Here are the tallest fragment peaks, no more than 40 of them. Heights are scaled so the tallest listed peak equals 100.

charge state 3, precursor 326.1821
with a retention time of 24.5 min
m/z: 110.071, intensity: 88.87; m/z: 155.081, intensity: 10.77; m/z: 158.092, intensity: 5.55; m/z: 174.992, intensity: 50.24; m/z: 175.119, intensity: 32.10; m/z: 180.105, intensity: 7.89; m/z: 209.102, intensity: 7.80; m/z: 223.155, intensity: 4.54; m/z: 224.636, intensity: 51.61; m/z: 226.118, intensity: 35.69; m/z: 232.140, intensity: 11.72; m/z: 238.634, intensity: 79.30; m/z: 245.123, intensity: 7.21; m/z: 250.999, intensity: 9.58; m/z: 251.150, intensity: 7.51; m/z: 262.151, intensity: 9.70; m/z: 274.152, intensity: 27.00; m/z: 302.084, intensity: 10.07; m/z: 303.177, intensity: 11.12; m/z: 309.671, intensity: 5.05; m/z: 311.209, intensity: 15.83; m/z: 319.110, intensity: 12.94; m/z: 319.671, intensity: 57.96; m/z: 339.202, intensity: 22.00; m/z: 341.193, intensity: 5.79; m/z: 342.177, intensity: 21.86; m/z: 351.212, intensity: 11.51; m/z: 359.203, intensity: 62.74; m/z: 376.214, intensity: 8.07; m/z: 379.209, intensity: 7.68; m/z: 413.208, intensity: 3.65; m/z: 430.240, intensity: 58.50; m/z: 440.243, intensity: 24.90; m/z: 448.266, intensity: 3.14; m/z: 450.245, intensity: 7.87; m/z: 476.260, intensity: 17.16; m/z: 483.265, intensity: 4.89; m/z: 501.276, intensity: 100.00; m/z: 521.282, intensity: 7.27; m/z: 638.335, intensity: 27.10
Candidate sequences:
* PGALHAAPSR (confident)
Mods: none; Elemental formula: C42H69N15O12; Calculated monoisotopic mass: 975.5250 Da; Error: -0.6 ppm; Bonds covered: 9 of 9; Measured neutral mass: 975.524 Da; Order taken from the database: none
Fragment matches:
m/z: 110.071, intensity: 88.87, annotation: imm H; m/z: 155.081, intensity: 10.77, annotation: b2; m/z: 158.092, intensity: 5.55, annotation: y1-NH3; m/z: 174.992, intensity: 50.24, annotation: ?; m/z: 175.119, intensity: 32.10, annotation: y1; m/z: 180.105, intensity: 7.89, annotation: y3++; m/z: 209.102, intensity: 7.80, annotation: internal HA; m/z: 223.155, intensity: 4.54, annotation: internal LH-CO; m/z: 224.636, intensity: 51.61, annotation: ?; m/z: 226.118, intensity: 35.69, annotation: b3; m/z: 232.140, intensity: 11.72, annotation: ?; m/z: 238.634, intensity: 79.30, annotation: b5++; m/z: 245.123, intensity: 7.21, annotation: y2-NH3; m/z: 250.999, intensity: 9.58, annotation: ?; m/z: 251.150, intensity: 7.51, annotation: internal LH; m/z: 262.151, intensity: 9.70, annotation: y2; m/z: 274.152, intensity: 27.00, annotation: b6++; m/z: 302.084, intensity: 10.07, annotation: ?; m/z: 303.177, intensity: 11.12, annotation: ?; m/z: 309.671, intensity: 5.05, annotation: b7++; m/z: 311.209, intensity: 15.83, annotation: a4; m/z: 319.110, intensity: 12.94, annotation: ?; m/z: 319.671, intensity: 57.96, annotation: y6++; m/z: 339.202, intensity: 22.00, annotation: b4; m/z: 341.193, intensity: 5.79, annotation: y3-H2O; m/z: 342.177, intensity: 21.86, annotation: y3-NH3; m/z: 351.212, intensity: 11.51, annotation: ?; m/z: 359.203, intensity: 62.74, annotation: y3; m/z: 376.214, intensity: 8.07, annotation: y7++; m/z: 379.209, intensity: 7.68, annotation: internal GALH; m/z: 413.208, intensity: 3.65, annotation: ?; m/z: 430.240, intensity: 58.50, annotation: y4; m/z: 440.243, intensity: 24.90, annotation: y9++; m/z: 448.266, intensity: 3.14, annotation: a5; m/z: 450.245, intensity: 7.87, annotation: ?; m/z: 476.260, intensity: 17.16, annotation: b5; m/z: 483.265, intensity: 4.89, annotation: y5-H2O; m/z: 501.276, intensity: 100.00, annotation: y5; m/z: 521.282, intensity: 7.27, annotation: ?; m/z: 638.335, intensity: 27.10, annotation: y6

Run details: Species: Homo sapiens. Ion dissociation was performed by HCD.